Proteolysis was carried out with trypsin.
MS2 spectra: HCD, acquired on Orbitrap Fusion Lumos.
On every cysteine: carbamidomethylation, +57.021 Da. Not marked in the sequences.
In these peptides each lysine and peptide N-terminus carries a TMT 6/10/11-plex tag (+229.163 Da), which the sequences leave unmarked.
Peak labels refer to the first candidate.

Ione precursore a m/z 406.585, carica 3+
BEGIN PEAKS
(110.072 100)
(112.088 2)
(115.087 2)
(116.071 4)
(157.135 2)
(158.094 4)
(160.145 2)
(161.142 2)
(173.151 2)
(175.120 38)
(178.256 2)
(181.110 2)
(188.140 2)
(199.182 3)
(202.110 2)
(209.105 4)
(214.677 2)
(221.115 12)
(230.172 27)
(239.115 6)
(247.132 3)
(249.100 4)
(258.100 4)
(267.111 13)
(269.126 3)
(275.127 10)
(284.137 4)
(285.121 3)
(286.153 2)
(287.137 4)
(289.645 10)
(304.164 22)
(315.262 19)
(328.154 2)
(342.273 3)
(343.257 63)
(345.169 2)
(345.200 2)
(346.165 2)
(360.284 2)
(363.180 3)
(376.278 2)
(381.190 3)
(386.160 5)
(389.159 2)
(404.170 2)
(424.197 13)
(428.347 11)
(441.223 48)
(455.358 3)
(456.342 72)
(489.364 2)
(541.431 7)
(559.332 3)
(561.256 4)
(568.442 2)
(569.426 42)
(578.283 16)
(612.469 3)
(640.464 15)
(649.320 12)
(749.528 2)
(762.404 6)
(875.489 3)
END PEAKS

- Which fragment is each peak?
  110.072 = imm H | 456.342 = b2 | 343.257 = b1 | 441.223 = y3 | 569.426 = b3 | 175.120 = y1 | 230.172 = cleaved tag | 304.164 = y2 | 315.262 = a1 | 578.283 = y4 | 640.464 = b4 | 267.111 = int HE | 424.197 = y3-NH3 | 649.320 = y5 | 221.115 = y3++ | 428.347 = a2 | 289.645 = y4++ | 275.127 = int HH | 541.431 = a3 | 239.115 = int HE-CO | 762.404 = y6 | 386.160 = int HHE-H2O | 249.100 = int HE-H2O | 209.105 = int AH | 561.256 = y4-NH3 | 287.137 = y2-NH3 | 158.094 = y1-NH3 | 247.132 = int HH-CO | 875.489 = y7 | 612.469 = a4 | 181.110 = int AH-CO | 286.153 = y2-H2O | 346.165 = int AHH | 112.088 = imm R-NH3 | 404.170 = int HHE

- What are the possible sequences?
  LILAHHER (0.99)